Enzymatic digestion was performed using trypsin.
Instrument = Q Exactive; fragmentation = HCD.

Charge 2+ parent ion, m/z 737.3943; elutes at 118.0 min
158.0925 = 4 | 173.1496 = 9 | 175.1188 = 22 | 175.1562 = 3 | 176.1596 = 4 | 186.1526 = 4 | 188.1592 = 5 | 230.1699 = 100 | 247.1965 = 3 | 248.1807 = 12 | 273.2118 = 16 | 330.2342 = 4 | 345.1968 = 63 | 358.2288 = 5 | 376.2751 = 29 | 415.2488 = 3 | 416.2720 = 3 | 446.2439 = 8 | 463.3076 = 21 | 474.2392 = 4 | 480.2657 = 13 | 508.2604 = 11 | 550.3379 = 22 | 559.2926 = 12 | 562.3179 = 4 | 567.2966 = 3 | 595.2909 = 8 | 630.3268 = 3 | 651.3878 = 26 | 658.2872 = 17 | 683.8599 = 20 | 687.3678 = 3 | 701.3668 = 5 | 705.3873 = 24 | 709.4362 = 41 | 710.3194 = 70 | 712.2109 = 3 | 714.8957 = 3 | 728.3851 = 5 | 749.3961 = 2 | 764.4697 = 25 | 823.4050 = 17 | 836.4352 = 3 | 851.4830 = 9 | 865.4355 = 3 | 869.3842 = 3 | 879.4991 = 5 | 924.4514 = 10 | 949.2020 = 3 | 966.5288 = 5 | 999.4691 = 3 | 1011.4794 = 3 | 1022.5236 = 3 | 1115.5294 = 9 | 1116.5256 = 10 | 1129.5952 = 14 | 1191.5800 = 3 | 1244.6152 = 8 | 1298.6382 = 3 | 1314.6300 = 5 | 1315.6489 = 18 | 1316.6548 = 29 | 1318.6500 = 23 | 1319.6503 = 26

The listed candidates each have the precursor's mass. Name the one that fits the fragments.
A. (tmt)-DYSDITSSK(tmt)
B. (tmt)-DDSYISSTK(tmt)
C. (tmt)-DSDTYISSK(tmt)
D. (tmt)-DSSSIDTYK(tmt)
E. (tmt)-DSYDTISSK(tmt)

Option A. A count of matched b and y ions gives 15 for A, 7 for B, 7 for C, 3 for D and 11 for E.

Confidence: confident, 99%
Fragment matches:
- 376.28: y1
- 463.31: y2
- 550.34: y3
- 651.39: y4
- 764.47: y5
- 879.50: y6
- 966.53: y7
- 1129.60: y8
- 345.20: b1
- 508.26: b2
- 595.29: b3
- 710.32: b4
- 823.41: b5
- 924.45: b6
- 1011.48: b7
- 480.27: a2
- 567.30: a3
- 728.39: p-H2O^2+
- 230.17: cleaved tag